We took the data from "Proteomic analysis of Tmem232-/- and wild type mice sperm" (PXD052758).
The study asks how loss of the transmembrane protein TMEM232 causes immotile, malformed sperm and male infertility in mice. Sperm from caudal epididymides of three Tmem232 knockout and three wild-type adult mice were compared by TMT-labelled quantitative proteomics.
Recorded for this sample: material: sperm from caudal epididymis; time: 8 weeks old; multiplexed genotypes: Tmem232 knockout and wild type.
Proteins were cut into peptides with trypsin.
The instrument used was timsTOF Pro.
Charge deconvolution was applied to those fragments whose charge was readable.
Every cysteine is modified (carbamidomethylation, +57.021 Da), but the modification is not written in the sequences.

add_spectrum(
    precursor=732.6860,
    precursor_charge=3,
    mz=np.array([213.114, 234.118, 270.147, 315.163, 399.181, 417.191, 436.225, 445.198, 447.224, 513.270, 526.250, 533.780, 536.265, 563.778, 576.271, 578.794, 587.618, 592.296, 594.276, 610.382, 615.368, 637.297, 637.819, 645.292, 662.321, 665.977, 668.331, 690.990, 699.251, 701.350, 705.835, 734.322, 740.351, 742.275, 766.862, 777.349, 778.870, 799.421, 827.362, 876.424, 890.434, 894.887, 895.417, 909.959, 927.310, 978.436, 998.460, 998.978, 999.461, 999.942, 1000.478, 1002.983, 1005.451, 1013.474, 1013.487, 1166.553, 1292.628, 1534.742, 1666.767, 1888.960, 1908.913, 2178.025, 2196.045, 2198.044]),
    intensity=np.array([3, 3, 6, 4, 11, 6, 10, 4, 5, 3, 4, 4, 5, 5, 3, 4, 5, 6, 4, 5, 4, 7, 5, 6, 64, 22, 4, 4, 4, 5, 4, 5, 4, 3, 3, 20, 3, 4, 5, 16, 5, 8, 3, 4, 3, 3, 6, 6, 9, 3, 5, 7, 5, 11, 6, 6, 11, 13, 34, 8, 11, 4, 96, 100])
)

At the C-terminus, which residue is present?
Arginine, written R.

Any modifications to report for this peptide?
No, there is none to report.

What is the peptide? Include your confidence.
SLSELHCDKLHVDPENFR
Reliability: 0.99
Could also be: none

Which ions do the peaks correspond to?
270.147 [b3-H2O] | 399.181 [b4-H2O] | 417.191 [b4] | 436.225 [y3] | 563.778 [y9++] | 592.296 [b10++] | 645.292 [y5-NH3] | 662.321 [y5] | 665.977 [y16+++] | 701.350 [b12-H2O++] | 777.349 [y6] | 827.362 [b7] | 876.424 [y7] | 890.434 [y14++] | 998.460 [y16++] | 1013.474 [y8] | 1166.553 [b10-NH3] | 1534.742 [b13] | 1666.767 [y13] | 1908.913 [y15] | 2196.045 [parent]